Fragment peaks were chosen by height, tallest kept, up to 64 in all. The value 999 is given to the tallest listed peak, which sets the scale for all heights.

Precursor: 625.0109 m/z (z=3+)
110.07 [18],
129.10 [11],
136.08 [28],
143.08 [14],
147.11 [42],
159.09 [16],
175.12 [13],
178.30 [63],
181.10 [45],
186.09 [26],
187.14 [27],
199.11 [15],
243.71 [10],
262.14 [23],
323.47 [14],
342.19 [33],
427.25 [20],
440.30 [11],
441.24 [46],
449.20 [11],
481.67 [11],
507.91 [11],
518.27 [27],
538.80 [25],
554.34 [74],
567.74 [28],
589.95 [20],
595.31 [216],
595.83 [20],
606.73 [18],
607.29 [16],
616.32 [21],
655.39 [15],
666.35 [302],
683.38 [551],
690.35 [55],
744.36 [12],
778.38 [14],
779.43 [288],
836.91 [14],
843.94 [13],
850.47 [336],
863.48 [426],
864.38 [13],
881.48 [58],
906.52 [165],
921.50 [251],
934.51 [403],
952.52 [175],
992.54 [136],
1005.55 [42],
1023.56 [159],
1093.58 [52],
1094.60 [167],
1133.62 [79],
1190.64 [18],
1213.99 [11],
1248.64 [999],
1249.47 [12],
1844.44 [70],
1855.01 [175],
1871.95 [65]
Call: [Carbamidomethyl]-RIINEPTAAAIAYGLDK
Estimated confidence: 40%
Other possibilities: [Carbamidomethyl]-RIINEPTAAALAYGLDK (prob. 30%)
Precursor neutral mass: 1872.011 Da
Ions assigned for the leading candidate:
  129.10 y1-H2O
  136.08 Imm-Y
  143.08 int AA
  147.11 y1
  181.10 int PT-H2O
  199.11 int PT
  262.14 y2
  342.19 b5++
  440.30 b3
  441.24 b7++
  449.20 int YGLD
  538.80 b10-H2O++
  554.34 b4
  595.31 y5
  595.83 y12++
  655.39 a5
  666.35 y6
  683.38 b5
  779.43 y7
  850.47 y8
  863.48 b7-H2O
  881.48 b7
  921.50 y9
  934.51 b8-H2O
  952.52 b8
  992.54 y10
  1005.55 b9-H2O
  1023.56 b9
  1093.58 y11
  1094.60 b10
  1190.64 y12

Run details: The digest was prepared with trypsin. The mass spectrometer was Orbitrap Fusion Lumos. Fragment peaks have been charge-reduced to 1+ wherever their charge could be determined.